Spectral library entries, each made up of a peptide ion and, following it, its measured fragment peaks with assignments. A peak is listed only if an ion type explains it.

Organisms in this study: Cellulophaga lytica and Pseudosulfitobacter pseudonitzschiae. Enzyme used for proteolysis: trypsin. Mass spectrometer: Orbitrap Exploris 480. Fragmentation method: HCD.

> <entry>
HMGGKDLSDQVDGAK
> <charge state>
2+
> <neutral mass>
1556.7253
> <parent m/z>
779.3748
M/Z | Intensity | Ion
----- | ----- | -----
110.071 | 2230 | imm(H)
129.102 | 2768 | y1-H2O
147.113 | 3082 | y1
241.112 | 1769 | a2
269.107 | 10000 | b2
275.172 | 5011 | y3
390.197 | 2442 | y4
710.847 | 3271 | y14²⁺
770.362 | 3166 | p-H2O²⁺
819.375 | 2048 | y8
1047.511 | 2904 | y10
1283.576 | 2130 | b12
1289.644 | 6986 | y13
Reliability: very high, 99%

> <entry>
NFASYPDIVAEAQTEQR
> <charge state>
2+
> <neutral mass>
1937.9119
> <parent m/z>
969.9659
M/Z | Intensity | Ion
----- | ----- | -----
120.081 | 453 | imm(F)
136.075 | 908 | imm(Y)
175.120 | 330 | y1
213.087 | 304 | internal PD
234.123 | 1746 | a2
262.119 | 3528 | b2
303.180 | 526 | y2
316.130 | 537 | b3-NH3
326.172 | 553 | internal PDI
333.156 | 2634 | b3
402.177 | 3252 | b4-H2O
420.185 | 1131 | b4
533.269 | 580 | y4
565.240 | 1044 | b5-H2O
661.326 | 466 | y5
678.845 | 800 | y12²⁺
732.366 | 1038 | y6
760.368 | 468 | y13²⁺
861.409 | 980 | y7
932.447 | 2515 | y8
1031.509 | 2289 | y9
1259.636 | 500 | y11
1356.675 | 10000 | y12
1519.753 | 703 | y13
1606.764 | 901 | y14
Reliability: very high, 99%

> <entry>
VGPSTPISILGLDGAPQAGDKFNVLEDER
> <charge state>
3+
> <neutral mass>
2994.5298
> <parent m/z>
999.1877
M/Z | Intensity | Ion
----- | ----- | -----
120.081 | 1074 | imm(F)
129.102 | 1296 | a2
157.097 | 1015 | b2
175.119 | 1341 | y1
224.103 | 2075 | internal GPS-H2O
226.119 | 870 | internal GAP
242.114 | 1090 | internal GPS
254.151 | 1366 | b3
268.130 | 1911 | internal PST-H2O
286.141 | 1012 | internal PST
298.176 | 1162 | internal PIS
304.162 | 5762 | y2
323.172 | 1035 | b4-H2O
343.162 | 1245 | internal GPST
411.262 | 1719 | internal PISI
419.190 | 958 | y3
424.220 | 3999 | b5-H2O
442.229 | 2053 | b5
524.344 | 1202 | internal PISIL
548.231 | 840 | y4
634.347 | 673 | b7-H2O
652.364 | 707 | b7
661.312 | 1465 | y5
809.387 | 4797 | y14²⁺
873.428 | 2914 | y16²⁺
873.929 | 3936 | y16²⁺ iso1
930.950 | 1419 | y17²⁺
931.444 | 2380 | y17²⁺ iso1
993.521 | 1639 | p-NH3³⁺
1016.001 | 4459 | y19²⁺
1016.494 | 10000 | y19²⁺ iso1
1021.490 | 1308 | y8
1072.550 | 3732 | y20²⁺
1129.075 | 1395 | y21²⁺
1129.572 | 3562 | y21²⁺ iso1
1149.595 | 1601 | y9
1172.599 | 2772 | y22²⁺
1173.097 | 7176 | y22²⁺ iso1
1269.158 | 1875 | y24-NH3²⁺
1277.663 | 7353 | y24²⁺
1321.628 | 1785 | y11
1392.687 | 956 | y12
1617.791 | 2741 | y14
1618.789 | 3400 | y14 iso1
1745.875 | 870 | y16
Reliability: very high, 99%

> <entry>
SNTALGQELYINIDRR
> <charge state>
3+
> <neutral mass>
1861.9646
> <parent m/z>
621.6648
M/Z | Intensity | Ion
----- | ----- | -----
101.071 | 195 | imm(Q)
112.087 | 164 | imm(R-NH3)
136.076 | 295 | imm(Y)
145.098 | 262 | internal TA-CO
155.082 | 174 | internal TA-H2O
157.133 | 504 | internal AL-CO
166.114 | 591 | y2²⁺
173.093 | 279 | internal TA
174.086 | 406 | a2
175.119 | 768 | y1
185.056 | 722 | b2-NH3
185.128 | 767 | internal AL
186.088 | 326 | internal GQ
202.082 | 2739 | b2
216.099 | 302 | internal NT
275.136 | 178 | a3
285.119 | 2012 | b3-H2O
286.106 | 262 | b3-NH3
303.130 | 1144 | b3
313.210 | 204 | y2-H2O
315.130 | 283 | internal GQE
331.220 | 2083 | y2
356.157 | 1091 | b4-H2O
357.141 | 560 | b4-NH3
374.168 | 405 | b4
469.240 | 200 | b5-H2O
475.265 | 193 | y7²⁺
531.804 | 732 | y8²⁺
596.329 | 626 | y9²⁺
615.660 | 272 | p-H2O³⁺
615.987 | 235 | p-NH3³⁺
651.848 | 342 | y10-NH3²⁺
656.346 | 420 | y5-NH3
660.357 | 1129 | y10²⁺
673.368 | 167 | y5
680.359 | 475 | y11-NH3²⁺
688.868 | 10000 | y11²⁺
736.896 | 261 | y12-NH3²⁺
745.410 | 8555 | y12²⁺
769.428 | 404 | y6-NH3
772.417 | 206 | y13-NH3²⁺
780.929 | 5469 | y13²⁺
822.440 | 370 | y14-H2O²⁺
831.453 | 5278 | y14²⁺
879.959 | 231 | y15-NH3²⁺
932.493 | 420 | y7-NH3
1174.623 | 249 | y9-NH3
Reliability: very high, 99%

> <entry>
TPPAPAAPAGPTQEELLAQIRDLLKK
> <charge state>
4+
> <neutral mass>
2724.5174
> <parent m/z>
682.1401
M/Z | Intensity | Ion
----- | ----- | -----
129.102 | 2568 | y1-H2O
141.102 | 1537 | internal PA-CO
147.113 | 1267 | y1
169.097 | 3186 | internal PA
171.113 | 3125 | a2
199.108 | 2556 | b2
226.120 | 1906 | internal PAG
240.135 | 1570 | internal APA
266.149 | 1208 | internal PPA
268.167 | 878 | a3
275.208 | 1268 | y2
337.187 | 721 | internal PAPA
367.197 | 1522 | b4
408.225 | 1359 | internal PAPAA
434.240 | 569 | internal PPAPA
465.249 | 613 | internal PAAPAG
501.376 | 791 | y4
505.278 | 1357 | internal PPAPAA
535.286 | 1744 | b6
542.847 | 929 | y9²⁺
578.333 | 692 | a7
588.315 | 2556 | b7-H2O
599.388 | 1099 | y10²⁺
606.325 | 10000 | b7
616.405 | 494 | y5
632.371 | 4241 | y16³⁺
651.379 | 1181 | y17³⁺
655.932 | 1138 | y11²⁺
707.408 | 5371 | y19³⁺
720.452 | 2472 | y12²⁺
756.404 | 599 | b9-H2O
774.419 | 2009 | b9
776.456 | 670 | y13-NH3²⁺
784.972 | 4036 | y13²⁺
813.431 | 1035 | b10-H2O
831.440 | 3152 | b10
839.995 | 669 | y14-H2O²⁺
840.489 | 1057 | y14-NH3²⁺
849.005 | 2866 | y14²⁺
890.523 | 494 | y15-H2O²⁺
899.529 | 3010 | y15²⁺
939.052 | 622 | y16-H2O²⁺
939.543 | 1137 | y16-NH3²⁺
948.050 | 4277 | y16²⁺
967.552 | 748 | y17-H2O²⁺
968.060 | 1018 | y17-NH3²⁺
976.563 | 4456 | y17²⁺
1012.085 | 2854 | y18²⁺
1051.615 | 1639 | y19-H2O²⁺
1052.101 | 1660 | y19-NH3²⁺
1060.613 | 3047 | y19²⁺
1084.689 | 743 | y9
Reliability: high, 95%